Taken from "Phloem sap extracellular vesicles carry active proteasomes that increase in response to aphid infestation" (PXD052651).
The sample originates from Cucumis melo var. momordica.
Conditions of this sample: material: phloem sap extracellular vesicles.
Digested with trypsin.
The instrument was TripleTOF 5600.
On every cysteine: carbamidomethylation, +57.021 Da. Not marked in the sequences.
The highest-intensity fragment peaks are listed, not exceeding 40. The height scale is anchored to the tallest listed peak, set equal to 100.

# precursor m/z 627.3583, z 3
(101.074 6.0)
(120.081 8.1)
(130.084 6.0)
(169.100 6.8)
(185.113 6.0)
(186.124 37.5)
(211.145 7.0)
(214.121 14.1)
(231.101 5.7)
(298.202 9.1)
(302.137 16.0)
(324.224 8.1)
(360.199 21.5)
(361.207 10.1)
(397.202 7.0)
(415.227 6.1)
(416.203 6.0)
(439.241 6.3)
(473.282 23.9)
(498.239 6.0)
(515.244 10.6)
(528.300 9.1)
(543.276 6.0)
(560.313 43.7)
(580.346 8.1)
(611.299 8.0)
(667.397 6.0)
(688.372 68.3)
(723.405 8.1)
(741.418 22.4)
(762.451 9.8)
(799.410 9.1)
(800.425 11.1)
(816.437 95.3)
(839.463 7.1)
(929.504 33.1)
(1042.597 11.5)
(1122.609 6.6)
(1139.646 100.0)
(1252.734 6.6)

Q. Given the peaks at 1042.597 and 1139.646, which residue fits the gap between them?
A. Subtraction gives 97.049, which matches the residue mass of proline (P) (97.053).

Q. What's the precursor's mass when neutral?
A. 1879.053 Da, found by subtracting 1.00728 from the m/z and multiplying the difference by 3.

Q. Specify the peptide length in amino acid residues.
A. Number of residues: 18.

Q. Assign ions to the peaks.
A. 360.199: y4, 473.282: y5 +L, 560.313: y6 +S, 688.372: y7 +Q, 816.437: y8 +Q, 929.504: y9 +L, 1042.597: y10 +L, 1139.646: y11 +P, 1252.734: y12 +L, 214.121: b2 +NV, 515.244: b5 +TEA, 741.418: b7 +LL, 799.410: y8-NH3, 611.299: b6-NH3, 723.405: b7-H2O, 186.124: a2, 211.145: internal LP, 580.346: internal PLLQQ

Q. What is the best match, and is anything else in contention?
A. NVTEALLPLLQQSLGGAR
Estimated probability: 99%

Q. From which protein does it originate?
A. Short-chain dehydrogenase/reductase (E6C27_scaffold181G00400, A0A5A7UQ47), residues 154 to 171.

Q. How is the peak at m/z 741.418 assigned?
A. m/z 741.418 is assigned as b7, that is, the first 7 residues (NVTEALL), charge 1+.